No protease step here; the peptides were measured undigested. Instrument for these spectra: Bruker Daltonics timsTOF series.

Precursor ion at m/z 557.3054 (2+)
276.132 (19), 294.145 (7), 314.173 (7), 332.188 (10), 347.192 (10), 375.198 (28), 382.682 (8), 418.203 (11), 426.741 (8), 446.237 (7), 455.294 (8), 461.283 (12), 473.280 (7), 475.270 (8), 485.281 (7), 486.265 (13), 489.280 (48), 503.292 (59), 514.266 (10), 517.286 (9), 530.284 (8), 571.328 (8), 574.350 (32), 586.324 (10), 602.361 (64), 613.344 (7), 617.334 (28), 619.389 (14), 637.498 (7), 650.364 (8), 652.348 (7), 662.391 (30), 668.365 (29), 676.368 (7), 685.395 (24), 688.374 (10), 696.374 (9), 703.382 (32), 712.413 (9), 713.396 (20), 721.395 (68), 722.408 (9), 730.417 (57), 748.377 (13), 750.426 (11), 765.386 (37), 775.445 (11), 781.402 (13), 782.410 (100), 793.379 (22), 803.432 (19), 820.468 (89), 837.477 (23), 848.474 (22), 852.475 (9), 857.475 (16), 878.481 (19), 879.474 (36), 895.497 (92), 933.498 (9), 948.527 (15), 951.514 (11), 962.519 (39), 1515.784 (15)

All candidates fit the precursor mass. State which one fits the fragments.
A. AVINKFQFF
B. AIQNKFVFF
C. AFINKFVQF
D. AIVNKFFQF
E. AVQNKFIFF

C. b and y ions matched to peaks: 1 for A, 1 for B, 9 for C, 3 for D and 2 for E.

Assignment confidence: near certain, 99%
What each peak is: 276.132 -> y2-H2O+; 294.145 -> y2+; 332.188 -> b3+; 375.198 -> y3-H2O+; 446.237 -> b4+; 489.280 -> internal-NKFV; 503.292 -> internal-FINK; 668.365 -> y5+; 703.382 -> b6-H2O+; 721.395 -> b6+; 722.408 -> b6+ M+1; 765.386 -> y6-NH3+; 782.410 -> y6+; 803.432 -> b7-NH3+; 820.468 -> b7+; 878.481 -> y7-NH3+; 895.497 -> y7+; 948.527 -> b8+